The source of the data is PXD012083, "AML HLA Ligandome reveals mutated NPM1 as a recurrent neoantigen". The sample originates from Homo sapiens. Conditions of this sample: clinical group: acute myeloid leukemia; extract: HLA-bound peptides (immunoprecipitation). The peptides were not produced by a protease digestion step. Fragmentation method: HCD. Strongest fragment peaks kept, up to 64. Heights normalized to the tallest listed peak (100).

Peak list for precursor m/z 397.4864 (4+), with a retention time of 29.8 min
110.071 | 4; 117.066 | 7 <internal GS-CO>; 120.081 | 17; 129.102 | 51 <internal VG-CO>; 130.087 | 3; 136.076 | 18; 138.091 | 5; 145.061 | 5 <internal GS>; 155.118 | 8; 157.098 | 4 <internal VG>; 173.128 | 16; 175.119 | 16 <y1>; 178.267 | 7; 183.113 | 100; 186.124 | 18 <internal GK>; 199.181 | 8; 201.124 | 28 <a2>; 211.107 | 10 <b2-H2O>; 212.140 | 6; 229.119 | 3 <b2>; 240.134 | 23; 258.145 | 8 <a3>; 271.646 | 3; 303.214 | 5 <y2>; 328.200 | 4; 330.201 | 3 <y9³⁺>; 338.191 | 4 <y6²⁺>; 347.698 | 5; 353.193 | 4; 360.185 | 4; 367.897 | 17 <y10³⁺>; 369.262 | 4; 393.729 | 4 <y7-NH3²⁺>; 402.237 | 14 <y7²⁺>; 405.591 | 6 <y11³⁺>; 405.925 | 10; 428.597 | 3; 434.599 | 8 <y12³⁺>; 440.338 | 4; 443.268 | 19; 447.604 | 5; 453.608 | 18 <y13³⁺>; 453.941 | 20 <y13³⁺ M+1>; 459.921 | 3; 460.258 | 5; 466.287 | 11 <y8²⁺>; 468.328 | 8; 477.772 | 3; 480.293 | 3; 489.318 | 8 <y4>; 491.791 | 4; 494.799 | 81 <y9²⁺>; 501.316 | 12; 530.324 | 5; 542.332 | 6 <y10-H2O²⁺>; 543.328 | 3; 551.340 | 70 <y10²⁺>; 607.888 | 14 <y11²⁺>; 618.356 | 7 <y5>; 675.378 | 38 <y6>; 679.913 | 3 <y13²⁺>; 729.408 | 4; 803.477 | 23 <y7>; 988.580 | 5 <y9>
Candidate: EVGSIIGKKGESVKR (99%)
Modifications: none
Calculated mass: 1585.9152 Da
Protein: Poly(rC)-binding protein 1 (PCBP1, Q15365)
Residues: 24-38
Protein's organism: Homo sapiens
Order taken from the database: E1-V2, S12-V13